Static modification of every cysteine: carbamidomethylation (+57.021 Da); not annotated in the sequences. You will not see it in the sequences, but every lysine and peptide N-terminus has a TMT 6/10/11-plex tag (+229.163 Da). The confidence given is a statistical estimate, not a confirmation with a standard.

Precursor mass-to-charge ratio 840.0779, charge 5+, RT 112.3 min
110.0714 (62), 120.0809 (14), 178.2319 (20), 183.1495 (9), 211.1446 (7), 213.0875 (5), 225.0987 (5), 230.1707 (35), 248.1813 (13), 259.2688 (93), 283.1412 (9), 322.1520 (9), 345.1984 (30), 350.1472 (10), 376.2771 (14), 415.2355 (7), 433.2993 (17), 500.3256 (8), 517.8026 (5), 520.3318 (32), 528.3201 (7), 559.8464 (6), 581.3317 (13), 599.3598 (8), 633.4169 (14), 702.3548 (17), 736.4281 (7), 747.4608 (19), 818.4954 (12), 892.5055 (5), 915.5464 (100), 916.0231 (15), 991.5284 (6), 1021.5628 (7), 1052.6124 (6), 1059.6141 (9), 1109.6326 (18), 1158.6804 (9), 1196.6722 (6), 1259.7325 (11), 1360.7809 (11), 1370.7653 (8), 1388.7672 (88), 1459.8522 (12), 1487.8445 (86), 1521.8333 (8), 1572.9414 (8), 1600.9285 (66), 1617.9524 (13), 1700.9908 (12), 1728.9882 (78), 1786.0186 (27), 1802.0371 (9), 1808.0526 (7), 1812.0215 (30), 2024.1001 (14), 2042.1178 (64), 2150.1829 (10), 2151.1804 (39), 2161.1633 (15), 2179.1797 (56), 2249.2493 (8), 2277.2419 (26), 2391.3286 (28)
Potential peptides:
- NELDKVTEVLQTPDHVLPLFGLAVGHPANLSGK, fairly high, 90%
Mods: only the fixed ones | Monoisotopic mass: 4195.3614 Da | Error: -2.0 ppm | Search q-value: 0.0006 | Protein's organism: Bacillus subtilis | Order not shown by the fragments: N1-V16, L17-V24
Assignments: 110.0714 is Imm-H, 120.0809 is Imm-F, 230.1707 is cleaved tag, 283.1412 is internal-PAN, 350.1472 is internal-PDH, 376.2771 is y(1), 415.2355 is internal-PLFG, 433.2993 is y(2), 517.8026 is y(8)-H2O(2+), 520.3318 is y(3), 528.3201 is internal-PLFGL, 599.3598 is internal-PLFGLA, 633.4169 is y(4), 747.4608 is y(5), 818.4954 is y(6), 915.5464 is y(7), 1052.6124 is y(8), 1109.6326 is y(9), 1370.7653 is b(8)-NH3, 1812.0215 is b(12)-NH3, 2024.1001 is b(14)-NH3, 2161.1633 is b(15)-NH3, 2277.2419 is b(16)

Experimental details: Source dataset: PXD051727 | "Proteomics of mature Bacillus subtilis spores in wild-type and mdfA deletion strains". The sample analysed here came from Bacillus subtilis PY79. Sample details: strain: PY79; material: mature spores; extract: high pH reversed-phase peptide fraction; fraction: 6. Cleavage enzyme: trypsin. Acquisition was done on Orbitrap Fusion.